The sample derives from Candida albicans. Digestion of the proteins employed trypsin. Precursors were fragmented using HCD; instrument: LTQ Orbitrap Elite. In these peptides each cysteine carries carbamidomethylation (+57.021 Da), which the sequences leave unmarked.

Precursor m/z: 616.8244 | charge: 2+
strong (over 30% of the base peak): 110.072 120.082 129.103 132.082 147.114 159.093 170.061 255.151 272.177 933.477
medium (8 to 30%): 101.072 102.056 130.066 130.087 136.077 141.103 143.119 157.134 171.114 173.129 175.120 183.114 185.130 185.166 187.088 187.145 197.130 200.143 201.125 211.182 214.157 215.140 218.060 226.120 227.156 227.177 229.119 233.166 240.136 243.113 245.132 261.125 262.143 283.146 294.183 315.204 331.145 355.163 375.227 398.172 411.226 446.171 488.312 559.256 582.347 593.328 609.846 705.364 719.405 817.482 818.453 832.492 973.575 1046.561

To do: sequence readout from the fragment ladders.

Converting the precursor at m/z 616.8244 (2+) to neutral mass gives 1231.634 Da.

With water plus a proton (19.018) as the starting point, the y ladder from the C-terminus reads:
y1 147.114: +128.096 = K
y2 262.143: +115.029 = D
y3 375.227: +113.084 = L/I
y4 488.312: +113.085 = L/I
y6 705.364: +217.052 = perhaps C(+57.02) + G (order unknown)
y7 818.453: +113.089 = L/I
y8 933.477: +115.024 = D
y9 1046.561: +113.084 = L/I
Last y ion to MH+: 186.08 = W

Together the steps give WLDL[217.052 Da]LLDK, with each open stretch written as its mass. I and L are not distinguished.

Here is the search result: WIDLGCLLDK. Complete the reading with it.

The gap of 217.052 is GC[Carbamidomethyl], calculated 217.052.
The whole peptide comes to 1231.627 Da, against 1231.634 measured.

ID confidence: secure, 99%
Peak labels: 129.103 (y1-H2O) | 130.087 (y1-NH3) | 147.114 (y1) | 159.093 (immonium W) | 262.143 (y2) | 272.177 (a2) | 331.145 (internal LGC) | 375.227 (y3) | 446.171 (internal DLGC) | 488.312 (y4) | 705.364 (y6) | 818.453 (y7) | 933.477 (y8) | 1046.561 (y9)